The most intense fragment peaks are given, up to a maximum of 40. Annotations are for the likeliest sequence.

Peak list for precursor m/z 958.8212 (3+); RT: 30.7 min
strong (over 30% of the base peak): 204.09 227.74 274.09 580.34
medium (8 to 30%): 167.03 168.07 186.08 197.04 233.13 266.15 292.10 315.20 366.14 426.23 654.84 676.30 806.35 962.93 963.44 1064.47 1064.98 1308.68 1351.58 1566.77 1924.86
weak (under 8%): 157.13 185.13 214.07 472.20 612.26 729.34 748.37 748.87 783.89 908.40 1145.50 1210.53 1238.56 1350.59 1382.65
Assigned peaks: 266.15 (int. PAP), 315.20 (y(3)), 426.23 (b(5)), 472.20 (int. PSTAD), 580.34 (y(6)), 654.84 (y(14)^2), 1308.68 (y(14)), 1382.65 (b(16)), 1566.77 (b(18))
Best hit: LGSPAPATGASGQASELAPSTADSAVPPAPAK
Certainty: 60%

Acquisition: Proteolysis: trypsin. The spectra were recorded with HCD fragmentation.